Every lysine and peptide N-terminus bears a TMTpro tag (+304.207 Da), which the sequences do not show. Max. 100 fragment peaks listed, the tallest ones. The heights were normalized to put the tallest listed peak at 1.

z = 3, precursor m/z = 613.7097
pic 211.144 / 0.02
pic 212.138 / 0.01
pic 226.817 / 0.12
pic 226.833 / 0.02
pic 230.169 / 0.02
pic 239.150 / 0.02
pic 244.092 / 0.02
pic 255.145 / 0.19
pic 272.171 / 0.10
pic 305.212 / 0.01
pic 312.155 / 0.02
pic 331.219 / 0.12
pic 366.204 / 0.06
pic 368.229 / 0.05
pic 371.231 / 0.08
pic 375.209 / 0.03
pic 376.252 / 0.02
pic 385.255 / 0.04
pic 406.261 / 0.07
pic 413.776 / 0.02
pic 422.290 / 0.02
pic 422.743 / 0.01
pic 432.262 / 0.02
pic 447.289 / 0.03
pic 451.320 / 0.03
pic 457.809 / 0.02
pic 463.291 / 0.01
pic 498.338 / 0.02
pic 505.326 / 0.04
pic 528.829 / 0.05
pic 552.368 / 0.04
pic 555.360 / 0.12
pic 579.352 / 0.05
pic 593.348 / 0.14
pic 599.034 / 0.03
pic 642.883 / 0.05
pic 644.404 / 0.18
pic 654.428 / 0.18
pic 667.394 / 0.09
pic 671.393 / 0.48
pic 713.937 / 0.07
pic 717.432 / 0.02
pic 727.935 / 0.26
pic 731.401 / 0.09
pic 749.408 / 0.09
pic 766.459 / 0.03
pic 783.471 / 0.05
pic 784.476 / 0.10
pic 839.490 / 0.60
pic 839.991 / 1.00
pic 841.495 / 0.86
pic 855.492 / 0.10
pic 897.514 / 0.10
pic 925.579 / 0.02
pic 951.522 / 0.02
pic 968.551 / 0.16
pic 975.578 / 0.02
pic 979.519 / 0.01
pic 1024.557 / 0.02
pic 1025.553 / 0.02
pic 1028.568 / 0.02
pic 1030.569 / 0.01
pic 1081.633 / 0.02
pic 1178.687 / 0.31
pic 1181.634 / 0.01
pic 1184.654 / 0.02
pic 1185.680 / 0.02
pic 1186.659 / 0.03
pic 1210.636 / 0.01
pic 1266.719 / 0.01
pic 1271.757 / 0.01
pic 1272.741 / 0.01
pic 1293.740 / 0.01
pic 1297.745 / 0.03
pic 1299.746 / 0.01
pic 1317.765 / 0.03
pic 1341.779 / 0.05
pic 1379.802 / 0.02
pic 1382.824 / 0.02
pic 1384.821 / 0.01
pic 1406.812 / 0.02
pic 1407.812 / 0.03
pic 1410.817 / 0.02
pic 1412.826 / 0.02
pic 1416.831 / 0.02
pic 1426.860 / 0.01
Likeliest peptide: TVRPIANEVGILPR
Confidence: toss-up, 50%
Could also be: TVRPIANEVGLLPR - toss-up, 50%
Identified fragments (best match): int PI 211.144, int NE 244.092, y2-NH3 255.145, y2 272.171, intact tag 305.212, b3^2+ 331.219, y3-NH3 368.229, b4-NH3^2+ 371.231, y3 385.255, b1 406.261, b6-NH3^2+ 463.291, y4 498.338, b2 505.326, b7^2+ 528.829, y5 555.360, b8^2+ 593.348, b9^2+ 642.883, b3-NH3 644.404, y6 654.428, b10^2+ 671.393, y13^2+ 717.432, b11^2+ 727.935, y7 783.471, b12^2+ 784.476, y8 897.514, b6-NH3 925.579, y9-NH3 951.522, y9 968.551, y10 1081.633, y11 1178.687, b8 1185.680, y12-NH3 1317.765, b10 1341.779, y13-NH3 1416.831

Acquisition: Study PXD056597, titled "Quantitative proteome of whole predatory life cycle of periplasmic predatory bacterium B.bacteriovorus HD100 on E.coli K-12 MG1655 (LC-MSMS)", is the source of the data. Taxonomy: Bdellovibrio bacteriovorus HD100. Recorded for this sample: strain: HD100 and K-12 MG1655; material: cell pellet; genotype: wild type; medium: Ca/HEPES buffer. The enzyme used for digestion was trypsin. Mass spectrometer: Orbitrap Fusion Lumos.